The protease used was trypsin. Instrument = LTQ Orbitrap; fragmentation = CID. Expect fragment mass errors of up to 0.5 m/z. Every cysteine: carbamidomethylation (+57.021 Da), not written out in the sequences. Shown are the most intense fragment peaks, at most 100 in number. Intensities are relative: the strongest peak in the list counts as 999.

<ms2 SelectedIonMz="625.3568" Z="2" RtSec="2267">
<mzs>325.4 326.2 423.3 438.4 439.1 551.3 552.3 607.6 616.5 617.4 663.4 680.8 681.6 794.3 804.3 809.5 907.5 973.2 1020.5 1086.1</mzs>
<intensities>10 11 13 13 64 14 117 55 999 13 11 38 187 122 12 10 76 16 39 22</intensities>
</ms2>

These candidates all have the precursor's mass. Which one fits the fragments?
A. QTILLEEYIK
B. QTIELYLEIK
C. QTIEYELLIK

A fits best. Matched ions (b and y): 6 for A, 2 for B and 2 for C.

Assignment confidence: almost certain, 99%
Peak labels: [(423.3, "y3"), (552.3, "y4"), (681.6, "y5"), (794.3, "y6"), (907.5, "y7"), (1020.5, "y8"), (663.4, "y5-H2O"), (326.2, "b3-NH3"), (439.1, "b4-NH3"), (551.3, "b5-H2O"), (809.5, "b7-H2O"), (616.5, "precursor-H2O 2+")]